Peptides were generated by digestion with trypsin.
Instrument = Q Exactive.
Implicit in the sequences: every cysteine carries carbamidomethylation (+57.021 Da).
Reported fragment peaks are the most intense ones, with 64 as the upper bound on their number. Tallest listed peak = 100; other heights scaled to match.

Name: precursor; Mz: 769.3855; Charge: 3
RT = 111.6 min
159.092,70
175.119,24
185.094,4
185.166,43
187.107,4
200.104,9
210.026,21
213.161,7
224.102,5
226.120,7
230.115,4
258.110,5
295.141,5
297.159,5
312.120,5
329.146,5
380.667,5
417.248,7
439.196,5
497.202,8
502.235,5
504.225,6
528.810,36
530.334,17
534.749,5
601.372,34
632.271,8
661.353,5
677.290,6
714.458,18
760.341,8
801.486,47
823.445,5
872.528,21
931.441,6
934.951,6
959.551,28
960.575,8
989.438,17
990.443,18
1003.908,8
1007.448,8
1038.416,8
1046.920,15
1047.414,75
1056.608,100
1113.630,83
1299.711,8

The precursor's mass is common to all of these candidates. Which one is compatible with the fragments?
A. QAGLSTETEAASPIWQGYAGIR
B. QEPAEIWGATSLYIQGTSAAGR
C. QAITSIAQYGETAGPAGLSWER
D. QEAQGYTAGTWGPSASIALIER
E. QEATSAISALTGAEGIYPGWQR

D, which is QEAQGYTAGTWGPSASIALIER. Ion matches (b and y): 2 for A, 2 for B, 2 for C, 16 for D and 3 for E.

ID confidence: 99%
Peaks accounted for: 159.092 is imm W; 175.119 is y1; 185.094 is internal-PS; 200.104 is internal-AQ; 230.115 is a2; 258.110 is b2; 312.120 is b3-NH3; 329.146 is b3; 417.248 is y3; 439.196 is b4-H2O; 497.202 is b5-NH3; 528.810 is y10++; 530.334 is y4; 601.372 is y5; 677.290 is b6; 714.458 is y6; 760.341 is b7-H2O; 801.486 is y7; 872.528 is y8; 959.551 is y9; 989.438 is b10-H2O; 990.443 is b10-H2O isotope; 1007.448 is b10; 1056.608 is y10; 1113.630 is y11; 1299.711 is y12